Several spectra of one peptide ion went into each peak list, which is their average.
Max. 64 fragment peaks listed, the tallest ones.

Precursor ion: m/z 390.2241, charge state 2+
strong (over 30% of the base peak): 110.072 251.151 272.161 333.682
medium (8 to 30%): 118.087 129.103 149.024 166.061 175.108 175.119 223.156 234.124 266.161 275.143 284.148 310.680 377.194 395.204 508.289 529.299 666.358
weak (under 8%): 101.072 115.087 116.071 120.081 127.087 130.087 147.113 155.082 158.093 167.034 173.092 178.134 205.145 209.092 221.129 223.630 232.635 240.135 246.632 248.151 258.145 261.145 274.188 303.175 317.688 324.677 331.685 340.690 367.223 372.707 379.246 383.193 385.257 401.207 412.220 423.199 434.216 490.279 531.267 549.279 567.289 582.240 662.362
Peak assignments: 118.087 (y1 +V) | 175.108 (y2 +G) | 272.161 (y3 +P) | 401.207 (y4 +E) | 529.299 (y5 +K) | 666.358 (y6 +H) | 333.682 (y6^2+) | 251.151 (b2 +LH) | 379.246 (b3 +K) | 508.289 (b4 +E) | 303.175 (b5^2+ +P) | 662.362 (b6 +G) | 331.685 (b6^2+) | 383.193 (y4-18) | 324.677 (y6-18^2+) | 490.279 (b4-18) | 223.156 (a2) | 127.087 (internal PG-28) | 155.082 (internal PG) | 240.135 (internal KE-18) | 258.145 (internal KE) | 266.161 (internal HK) | 377.194 (internal HKE-18) | 395.204 (internal HKE) | 412.220 (internal KEPG) | 110.072 (imm. H)
Candidate: LHKEPGV (0.99)
Molecular formula: C35H58N10O10
Calculated mass: 778.4337 Da
Matched intensity: 63%
Source protein: Maltose/maltodextrin import ATP-binding protein MalK (malK, P68187)
Location: 365-371
Organism: Escherichia coli
Residues whose order the peaks leave open: none

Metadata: The specimen is from Escherichia coli. Fragmented by HCD.